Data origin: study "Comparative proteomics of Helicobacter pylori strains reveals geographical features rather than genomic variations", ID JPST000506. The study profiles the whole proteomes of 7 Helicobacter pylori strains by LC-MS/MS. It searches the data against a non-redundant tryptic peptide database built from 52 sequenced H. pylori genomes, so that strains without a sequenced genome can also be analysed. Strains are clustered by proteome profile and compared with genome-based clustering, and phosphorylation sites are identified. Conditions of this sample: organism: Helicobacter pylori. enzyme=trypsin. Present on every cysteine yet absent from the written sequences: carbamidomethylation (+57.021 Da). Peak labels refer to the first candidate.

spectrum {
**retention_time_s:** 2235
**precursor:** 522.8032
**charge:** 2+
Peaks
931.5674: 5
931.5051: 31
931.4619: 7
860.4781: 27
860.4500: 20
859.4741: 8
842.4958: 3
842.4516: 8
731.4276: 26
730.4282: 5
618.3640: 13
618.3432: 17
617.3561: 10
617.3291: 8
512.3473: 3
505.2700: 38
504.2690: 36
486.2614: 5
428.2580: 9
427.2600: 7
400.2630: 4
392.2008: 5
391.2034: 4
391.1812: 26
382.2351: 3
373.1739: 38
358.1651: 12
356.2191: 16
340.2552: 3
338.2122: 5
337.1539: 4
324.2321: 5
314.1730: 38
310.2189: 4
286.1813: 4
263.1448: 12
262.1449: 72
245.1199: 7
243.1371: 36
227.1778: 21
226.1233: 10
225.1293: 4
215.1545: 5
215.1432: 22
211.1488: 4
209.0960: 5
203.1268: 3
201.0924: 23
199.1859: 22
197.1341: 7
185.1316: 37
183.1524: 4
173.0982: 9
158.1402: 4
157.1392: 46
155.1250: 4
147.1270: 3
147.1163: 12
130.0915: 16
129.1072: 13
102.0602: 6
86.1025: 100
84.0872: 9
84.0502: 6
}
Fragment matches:
y1: 147.1163
y2: 262.1449
y3: 391.1812
y4: 504.2690
y5: 617.3561
y6: 730.4282
y7: 859.4741
b2: 185.1316
b3: 314.1730
b4: 427.2600
y1-NH3: 130.0915
y2-NH3: 245.1199
y3-H2O: 373.1739
y4-H2O: 486.2614
y7-NH3: 842.4516
a2: 157.1392
a3: 286.1813
int. ELI-H2O: 338.2122
int. ELI: 356.2191
int. LED: 358.1651
a2 M+1: 158.1402
y2 M+1: 263.1448
y4 M+1: 505.2700
y5 M+1: 618.3640
y6 M+1: 731.4276
y7 M+1: 860.4781
Suggested sequence: LAELILEDK isolated at M+1
Match confidence: fairly high, 90%
Modified residues: none | Monoisotopic mass: 1042.5910 Da | Explained intensity: 54% | Bond coverage: 7 of 8